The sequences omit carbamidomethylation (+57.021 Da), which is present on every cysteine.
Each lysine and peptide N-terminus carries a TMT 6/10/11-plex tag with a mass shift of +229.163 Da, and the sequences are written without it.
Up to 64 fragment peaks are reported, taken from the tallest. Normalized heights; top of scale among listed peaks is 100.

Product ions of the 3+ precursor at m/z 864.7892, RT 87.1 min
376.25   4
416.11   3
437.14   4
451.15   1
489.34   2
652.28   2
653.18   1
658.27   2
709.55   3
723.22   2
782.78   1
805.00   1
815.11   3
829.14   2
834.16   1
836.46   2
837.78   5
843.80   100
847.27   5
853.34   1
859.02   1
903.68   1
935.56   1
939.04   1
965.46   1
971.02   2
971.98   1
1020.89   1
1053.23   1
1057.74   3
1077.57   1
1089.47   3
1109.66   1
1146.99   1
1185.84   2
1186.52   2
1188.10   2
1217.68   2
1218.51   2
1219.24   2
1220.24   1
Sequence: ADLEM[Oxidation]QIESLTEELAYLK with a sodium ion in place of a proton (+21.982 Da) (unlocalised)
Posterior probability: 40%
Close rivals: something unlisted (confidence 60%)
Peak assignments:
ion	m/z
y1	376.25
b2	416.11
y3	652.28
y3 13C	653.18
b4	658.27
y10^2+	709.55
y4	723.22
y16^2+	1089.47

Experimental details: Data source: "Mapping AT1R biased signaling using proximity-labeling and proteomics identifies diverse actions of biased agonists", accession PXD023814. The sample was taken from Homo sapiens. The sample: material: cells (streptavidin-enriched proximity-labeled proteins); genotype: doxycycline-inducible AT1R-APEX overexpression; extract: biotin-streptavidin enrichment; method: TMT multiplexed labeling, Orbitrap. Protein cleavage by trypsin. Ion dissociation was performed by CID. Fragments were measured at unit resolution, so match them within 0.5 m/z.